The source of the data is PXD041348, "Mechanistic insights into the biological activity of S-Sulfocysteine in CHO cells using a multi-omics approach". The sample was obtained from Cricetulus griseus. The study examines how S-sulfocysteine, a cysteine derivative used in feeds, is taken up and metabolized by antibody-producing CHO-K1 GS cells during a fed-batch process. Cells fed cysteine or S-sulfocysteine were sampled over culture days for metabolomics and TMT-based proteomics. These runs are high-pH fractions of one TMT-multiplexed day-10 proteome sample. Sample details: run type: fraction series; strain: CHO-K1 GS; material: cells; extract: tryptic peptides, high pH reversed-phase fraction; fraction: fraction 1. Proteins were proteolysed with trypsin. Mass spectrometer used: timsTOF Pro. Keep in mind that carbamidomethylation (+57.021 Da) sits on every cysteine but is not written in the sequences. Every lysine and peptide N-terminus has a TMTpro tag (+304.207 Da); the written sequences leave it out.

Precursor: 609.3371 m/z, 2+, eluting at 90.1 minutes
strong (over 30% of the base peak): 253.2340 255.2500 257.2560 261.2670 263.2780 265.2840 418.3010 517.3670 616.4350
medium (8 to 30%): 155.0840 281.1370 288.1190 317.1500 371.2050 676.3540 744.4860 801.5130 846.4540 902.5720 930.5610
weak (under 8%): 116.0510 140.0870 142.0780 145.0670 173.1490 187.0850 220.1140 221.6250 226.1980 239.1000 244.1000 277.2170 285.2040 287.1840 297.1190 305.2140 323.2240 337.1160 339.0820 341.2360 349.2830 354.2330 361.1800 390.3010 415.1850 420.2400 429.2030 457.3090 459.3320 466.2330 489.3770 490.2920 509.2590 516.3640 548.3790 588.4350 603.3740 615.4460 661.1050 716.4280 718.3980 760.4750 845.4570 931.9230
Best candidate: IVVQGEPGD
Probability: 0.98
Competing matches: none in contention
Modified residues: only the fixed ones
Precursor mass error: -2.3 ppm
Bonds covered: 6 of 8
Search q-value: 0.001
Order taken from the database: P7-D9
Assignments: 288.1190 is y3, 305.2140 is intact tag, 390.3010 is a1, 418.3010 is b1, 489.3770 is a2, 517.3670 is b2, 588.4350 is a3, 616.4350 is b3, 744.4860 is b4, 801.5130 is b5, 930.5610 is b6